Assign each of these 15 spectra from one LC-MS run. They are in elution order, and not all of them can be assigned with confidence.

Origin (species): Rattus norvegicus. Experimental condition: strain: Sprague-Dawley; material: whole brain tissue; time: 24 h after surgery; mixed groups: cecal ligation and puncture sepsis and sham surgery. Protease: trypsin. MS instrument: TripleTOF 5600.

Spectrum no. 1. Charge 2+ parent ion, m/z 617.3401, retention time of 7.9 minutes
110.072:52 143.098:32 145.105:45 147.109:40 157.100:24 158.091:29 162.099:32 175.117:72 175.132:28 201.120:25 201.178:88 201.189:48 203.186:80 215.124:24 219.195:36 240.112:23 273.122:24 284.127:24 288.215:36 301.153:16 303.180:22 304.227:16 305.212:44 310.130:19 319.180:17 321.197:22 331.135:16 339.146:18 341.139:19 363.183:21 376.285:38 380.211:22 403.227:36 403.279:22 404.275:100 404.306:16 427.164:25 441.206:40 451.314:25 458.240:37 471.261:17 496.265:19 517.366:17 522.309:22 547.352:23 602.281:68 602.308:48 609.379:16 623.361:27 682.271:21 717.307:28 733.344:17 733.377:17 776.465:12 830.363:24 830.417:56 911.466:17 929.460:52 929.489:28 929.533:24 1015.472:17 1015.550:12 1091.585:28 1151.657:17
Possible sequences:
1. (+304.21)-VIDGSPADR, moderate
Precursor neutral mass: 1232.666 Da
Peak assignments: y1-NH3 (158.091); y1 (175.117); y2-NH3 (273.122); a1 (376.285); b1 (404.275); y4-NH3 (441.206); b2 (517.366); y6 (602.281); y7 (717.307)

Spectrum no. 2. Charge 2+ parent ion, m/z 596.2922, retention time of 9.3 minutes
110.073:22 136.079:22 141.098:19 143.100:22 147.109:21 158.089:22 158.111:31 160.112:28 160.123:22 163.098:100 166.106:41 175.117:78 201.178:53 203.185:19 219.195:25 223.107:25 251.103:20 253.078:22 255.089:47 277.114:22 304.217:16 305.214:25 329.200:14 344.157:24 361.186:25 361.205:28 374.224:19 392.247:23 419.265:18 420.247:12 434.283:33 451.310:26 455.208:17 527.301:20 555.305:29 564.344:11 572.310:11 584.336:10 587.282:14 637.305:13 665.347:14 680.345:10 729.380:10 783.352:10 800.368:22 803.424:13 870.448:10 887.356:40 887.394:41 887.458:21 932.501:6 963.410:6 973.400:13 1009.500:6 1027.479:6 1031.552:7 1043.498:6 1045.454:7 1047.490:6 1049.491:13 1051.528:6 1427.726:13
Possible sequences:
1. (+304.21)-SYFEGER, weak
Precursor neutral mass: 1190.570 Da
Peak assignments: imm Y (136.079); y1 (175.117); whole tag (305.214); y3-NH3 (344.157); y3 (361.186); b1 (392.247); b2 (555.305); y5 (637.305); y6-NH3 (783.352); y6 (800.368); b5-H2O (870.448)

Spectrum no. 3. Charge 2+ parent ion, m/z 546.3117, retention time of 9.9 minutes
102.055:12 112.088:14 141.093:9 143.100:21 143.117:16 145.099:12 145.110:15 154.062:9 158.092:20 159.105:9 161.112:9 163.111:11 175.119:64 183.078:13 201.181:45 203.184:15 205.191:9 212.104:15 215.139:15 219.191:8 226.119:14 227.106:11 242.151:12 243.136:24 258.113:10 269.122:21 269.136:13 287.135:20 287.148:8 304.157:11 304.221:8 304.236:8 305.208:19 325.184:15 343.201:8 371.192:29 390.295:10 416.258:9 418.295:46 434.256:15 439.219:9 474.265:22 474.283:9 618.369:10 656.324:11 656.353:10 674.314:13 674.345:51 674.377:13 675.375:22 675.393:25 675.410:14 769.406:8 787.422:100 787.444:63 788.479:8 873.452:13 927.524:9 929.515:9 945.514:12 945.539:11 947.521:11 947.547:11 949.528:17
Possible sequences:
1. (+304.21)-IEAGIER, moderate
Precursor neutral mass: 1090.609 Da
Peak assignments: imm E (102.055); imm R-NH3 (112.088); y1-NH3 (158.092); y1 (175.119); internal AGI (242.151); y2-NH3 (287.135); y2 (304.157); internal EAGI (371.192); a1 (390.295); b1 (418.295); y4 (474.265); b3 (618.369); y6-H2O (656.324); y6 (674.345); b4 (675.393); b5 (788.479)

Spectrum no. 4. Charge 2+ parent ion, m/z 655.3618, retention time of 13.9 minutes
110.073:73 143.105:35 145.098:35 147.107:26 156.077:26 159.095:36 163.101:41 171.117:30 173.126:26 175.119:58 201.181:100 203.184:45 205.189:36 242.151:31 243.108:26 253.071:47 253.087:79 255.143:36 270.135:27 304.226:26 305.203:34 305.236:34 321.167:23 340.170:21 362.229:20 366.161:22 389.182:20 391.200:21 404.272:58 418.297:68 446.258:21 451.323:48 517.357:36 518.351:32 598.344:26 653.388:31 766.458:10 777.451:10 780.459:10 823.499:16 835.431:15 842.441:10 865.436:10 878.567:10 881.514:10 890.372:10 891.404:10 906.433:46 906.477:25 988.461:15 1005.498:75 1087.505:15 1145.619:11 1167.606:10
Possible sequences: unassigned
Precursor neutral mass: 1308.709 Da

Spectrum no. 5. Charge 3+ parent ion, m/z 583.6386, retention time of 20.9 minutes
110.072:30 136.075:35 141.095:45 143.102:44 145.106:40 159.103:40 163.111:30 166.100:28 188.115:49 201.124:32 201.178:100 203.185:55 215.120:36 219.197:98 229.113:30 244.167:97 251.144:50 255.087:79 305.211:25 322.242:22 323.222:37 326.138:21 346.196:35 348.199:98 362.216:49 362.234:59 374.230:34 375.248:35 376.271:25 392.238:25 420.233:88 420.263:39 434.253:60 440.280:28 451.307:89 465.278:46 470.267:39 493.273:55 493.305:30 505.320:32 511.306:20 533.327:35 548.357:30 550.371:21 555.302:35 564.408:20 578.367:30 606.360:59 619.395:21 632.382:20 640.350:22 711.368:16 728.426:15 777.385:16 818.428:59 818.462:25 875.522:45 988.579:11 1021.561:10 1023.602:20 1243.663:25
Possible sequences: unidentified
Precursor neutral mass: 1747.894 Da

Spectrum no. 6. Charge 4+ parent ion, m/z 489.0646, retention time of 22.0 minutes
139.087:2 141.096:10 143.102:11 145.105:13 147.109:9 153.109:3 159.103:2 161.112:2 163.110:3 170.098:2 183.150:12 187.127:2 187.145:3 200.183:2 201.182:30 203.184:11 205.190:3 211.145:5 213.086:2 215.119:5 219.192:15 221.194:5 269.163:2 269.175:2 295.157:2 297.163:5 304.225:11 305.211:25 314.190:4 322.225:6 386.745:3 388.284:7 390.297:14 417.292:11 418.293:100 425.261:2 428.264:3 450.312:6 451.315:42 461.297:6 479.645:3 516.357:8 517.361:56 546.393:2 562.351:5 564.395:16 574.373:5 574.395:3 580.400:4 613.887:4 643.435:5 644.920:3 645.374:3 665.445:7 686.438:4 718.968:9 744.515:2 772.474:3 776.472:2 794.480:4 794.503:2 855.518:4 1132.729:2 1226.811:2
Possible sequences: unknown
Precursor neutral mass: 1952.229 Da

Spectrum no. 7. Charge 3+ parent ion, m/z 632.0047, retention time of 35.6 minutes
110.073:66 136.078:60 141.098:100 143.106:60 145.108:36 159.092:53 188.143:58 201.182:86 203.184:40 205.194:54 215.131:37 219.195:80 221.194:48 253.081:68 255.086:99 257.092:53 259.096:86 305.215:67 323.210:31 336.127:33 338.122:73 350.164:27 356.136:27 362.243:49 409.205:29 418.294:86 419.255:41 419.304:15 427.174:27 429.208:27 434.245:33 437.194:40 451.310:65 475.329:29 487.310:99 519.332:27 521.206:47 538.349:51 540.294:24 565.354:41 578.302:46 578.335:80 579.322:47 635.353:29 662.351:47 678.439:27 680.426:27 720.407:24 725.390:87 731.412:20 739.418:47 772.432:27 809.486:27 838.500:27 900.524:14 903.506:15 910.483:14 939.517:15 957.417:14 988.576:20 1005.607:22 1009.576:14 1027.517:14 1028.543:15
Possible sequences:
1. (+304.21)-LC(+57.02)FLESTSNSK(+304.21), moderate
Precursor neutral mass: 1892.992 Da
Peak assignments: b1 (418.294); y1 (451.310); y2 (538.349); b2 (578.335); y3-NH3 (635.353); b3 (725.390); y4 (739.418); y6-NH3 (910.483)

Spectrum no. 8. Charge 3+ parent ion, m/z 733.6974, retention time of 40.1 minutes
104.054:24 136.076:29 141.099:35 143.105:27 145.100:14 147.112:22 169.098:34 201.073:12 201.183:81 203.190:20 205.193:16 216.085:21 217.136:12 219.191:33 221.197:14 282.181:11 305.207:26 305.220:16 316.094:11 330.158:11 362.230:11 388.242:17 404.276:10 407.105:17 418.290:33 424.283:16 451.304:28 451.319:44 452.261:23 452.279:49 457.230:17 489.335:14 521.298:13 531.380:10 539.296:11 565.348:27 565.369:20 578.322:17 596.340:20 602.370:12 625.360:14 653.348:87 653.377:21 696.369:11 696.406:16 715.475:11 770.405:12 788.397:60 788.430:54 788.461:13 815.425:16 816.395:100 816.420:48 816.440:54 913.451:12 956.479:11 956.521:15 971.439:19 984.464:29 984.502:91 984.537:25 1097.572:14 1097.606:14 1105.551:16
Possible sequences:
1. (+304.21)-FSGGYPALMDC(+57.02)MNK(+304.21), very strong
Chemical formula: C82[13C]14H151N23[15N]2O27S3
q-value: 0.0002
Source protein: Nipsnap homolog 1 (Nipsnap1, A0A8I6ALY8)
Precursor neutral mass: 2198.070 Da
Order not shown by the fragments: S2-G3, P6-A7, M9-C11
Peak assignments: imm M (104.054); imm Y (136.076); internal PAL (282.181); internal MDC(+57.02) (407.105); a1 (424.283); y1 (451.319); b1 (452.279); b2-H2O (521.298); y2 (565.369); b3-H2O (578.322); b3 (596.340); a4 (625.360); b4 (653.348); y3 (696.406); a5 (788.430); b5 (816.420); a7 (956.521); b7 (984.502); b8 (1097.606)

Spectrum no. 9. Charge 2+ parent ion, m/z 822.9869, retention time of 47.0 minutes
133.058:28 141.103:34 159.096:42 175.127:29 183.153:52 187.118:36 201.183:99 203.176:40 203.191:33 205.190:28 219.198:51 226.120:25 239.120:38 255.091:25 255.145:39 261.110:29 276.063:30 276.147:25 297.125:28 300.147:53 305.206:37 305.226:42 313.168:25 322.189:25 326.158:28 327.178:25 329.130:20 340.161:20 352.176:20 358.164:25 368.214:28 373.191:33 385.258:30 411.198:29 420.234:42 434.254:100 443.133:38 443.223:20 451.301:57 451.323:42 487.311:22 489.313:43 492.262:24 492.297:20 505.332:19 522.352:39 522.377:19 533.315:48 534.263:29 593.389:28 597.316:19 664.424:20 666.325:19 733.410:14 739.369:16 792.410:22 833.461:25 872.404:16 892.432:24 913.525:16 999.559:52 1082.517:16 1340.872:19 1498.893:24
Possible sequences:
1. (+304.21)-EVLPFQLEPIR, weak
Precursor neutral mass: 1643.959 Da
Peak assignments: y3 (385.258); b1 (434.254); a2 (505.332); b2 (533.315); y8 (999.559)

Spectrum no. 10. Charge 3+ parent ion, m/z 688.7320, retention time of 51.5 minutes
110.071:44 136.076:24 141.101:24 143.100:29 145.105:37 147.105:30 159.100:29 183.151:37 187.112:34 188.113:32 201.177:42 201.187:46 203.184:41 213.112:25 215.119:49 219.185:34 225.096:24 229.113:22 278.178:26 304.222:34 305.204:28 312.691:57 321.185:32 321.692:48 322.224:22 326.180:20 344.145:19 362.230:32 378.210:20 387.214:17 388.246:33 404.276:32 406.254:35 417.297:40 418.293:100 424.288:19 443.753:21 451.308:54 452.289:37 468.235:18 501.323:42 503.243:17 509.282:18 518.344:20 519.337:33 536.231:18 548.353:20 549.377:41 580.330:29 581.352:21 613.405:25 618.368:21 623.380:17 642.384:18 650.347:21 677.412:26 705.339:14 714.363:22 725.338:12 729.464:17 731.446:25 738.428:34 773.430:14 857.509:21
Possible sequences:
1. (+304.21)-LHSMIVDLDSVVK(+304.21), strong
Chemical formula: C78[13C]14H158N22[15N]2O26S
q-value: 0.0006
Source protein: MICOS complex subunit Mic60 (Immt, Q3KR86)
Precursor neutral mass: 2063.174 Da
Order not shown by the fragments: V6-V12
Peak assignments: imm H (110.071); b2²⁺ (278.178); b3-H2O²⁺ (312.691); b3²⁺ (321.692); b4-H2O²⁺ (378.210); b4²⁺ (387.214); b1 (418.293); b5²⁺ (443.753); y1 (451.308); b3 (642.384); b4 (773.430)

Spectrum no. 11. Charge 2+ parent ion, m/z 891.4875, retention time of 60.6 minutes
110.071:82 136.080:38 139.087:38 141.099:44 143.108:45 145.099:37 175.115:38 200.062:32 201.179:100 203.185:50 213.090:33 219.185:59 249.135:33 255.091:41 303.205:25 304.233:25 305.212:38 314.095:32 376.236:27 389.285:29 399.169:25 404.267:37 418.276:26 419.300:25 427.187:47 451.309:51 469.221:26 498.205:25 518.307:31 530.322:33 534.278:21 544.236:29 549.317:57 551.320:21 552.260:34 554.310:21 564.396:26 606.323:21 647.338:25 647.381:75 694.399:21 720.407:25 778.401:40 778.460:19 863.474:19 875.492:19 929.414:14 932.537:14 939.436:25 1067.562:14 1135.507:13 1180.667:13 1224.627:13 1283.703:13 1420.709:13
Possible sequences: not identified
Precursor neutral mass: 1780.960 Da

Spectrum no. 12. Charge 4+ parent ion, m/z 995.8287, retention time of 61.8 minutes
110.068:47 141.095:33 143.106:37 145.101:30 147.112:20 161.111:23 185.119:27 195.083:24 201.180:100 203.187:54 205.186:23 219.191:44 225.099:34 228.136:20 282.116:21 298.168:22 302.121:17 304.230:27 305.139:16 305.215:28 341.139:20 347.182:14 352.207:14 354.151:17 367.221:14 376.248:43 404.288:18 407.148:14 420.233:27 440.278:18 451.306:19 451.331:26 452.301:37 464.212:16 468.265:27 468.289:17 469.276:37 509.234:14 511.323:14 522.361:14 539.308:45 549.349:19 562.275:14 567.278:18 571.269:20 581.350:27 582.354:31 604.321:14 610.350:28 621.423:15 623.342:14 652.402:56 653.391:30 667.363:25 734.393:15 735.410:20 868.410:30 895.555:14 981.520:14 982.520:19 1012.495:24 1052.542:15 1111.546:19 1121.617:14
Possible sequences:
1. (+304.21)-AYAEELASHGLNIILISQEEEK(+304.21)LQAVAK(+304.21), strong
Chemical formula: C157[13C]21H295N44[15N]3O54
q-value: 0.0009
Source protein: Inactive hydroxysteroid dehydrogenase-like protein 1 (Hsdl1, Q4V8B7)
Precursor neutral mass: 3979.286 Da
Order not shown by the fragments: E4-L6, S8-A25, A27-K28
Peak assignments: whole tag (305.215); b1 (376.248); a2 (511.323); y2 (522.361); b2 (539.308); a3 (582.354); b3 (610.350); y3 (621.423); b6 (981.520); b7 (1052.542)

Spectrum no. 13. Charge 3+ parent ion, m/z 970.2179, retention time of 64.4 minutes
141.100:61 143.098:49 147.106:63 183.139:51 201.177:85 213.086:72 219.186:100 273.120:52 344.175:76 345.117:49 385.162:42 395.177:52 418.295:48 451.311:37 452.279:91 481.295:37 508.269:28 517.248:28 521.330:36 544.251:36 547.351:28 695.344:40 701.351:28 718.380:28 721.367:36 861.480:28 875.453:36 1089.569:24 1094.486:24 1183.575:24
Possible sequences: no peptide assigned
Precursor neutral mass: 2907.632 Da

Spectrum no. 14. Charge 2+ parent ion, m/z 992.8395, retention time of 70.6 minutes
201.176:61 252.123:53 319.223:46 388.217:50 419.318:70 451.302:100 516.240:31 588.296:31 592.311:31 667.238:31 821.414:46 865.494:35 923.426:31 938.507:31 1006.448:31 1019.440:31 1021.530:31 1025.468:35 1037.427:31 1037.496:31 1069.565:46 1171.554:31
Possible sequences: unassigned
Precursor neutral mass: 1983.664 Da

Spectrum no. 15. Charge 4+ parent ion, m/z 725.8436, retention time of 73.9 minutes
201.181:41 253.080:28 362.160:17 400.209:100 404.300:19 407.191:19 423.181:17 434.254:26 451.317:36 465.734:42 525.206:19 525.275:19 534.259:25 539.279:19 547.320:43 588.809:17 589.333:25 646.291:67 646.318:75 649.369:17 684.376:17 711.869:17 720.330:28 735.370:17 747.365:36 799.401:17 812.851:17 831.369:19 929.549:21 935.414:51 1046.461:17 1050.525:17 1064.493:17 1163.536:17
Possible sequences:
1. (+304.21)-ELHDMFVDMAMLVESQGEMIDR, strong
Chemical formula: C116[13C]7H198N31[15N]O40S4
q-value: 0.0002
Source protein: Syntaxin-1B (Stx1b, P61265)
Precursor neutral mass: 2899.345 Da
Order not shown by the fragments: L2-D4, M9-A10, M11-L12, V13-E14, S15-Q16, G17-R22
Peak assignments: b4²⁺ (400.209); b1 (434.254); b5²⁺ (465.734); b6²⁺ (539.279); b7²⁺ (588.809); y5-NH3 (646.291); b8²⁺ (646.318); y6 (720.330); b10²⁺ (747.365); y7-NH3 (831.369); y8 (935.414); y9-H2O (1046.461); y10 (1163.536)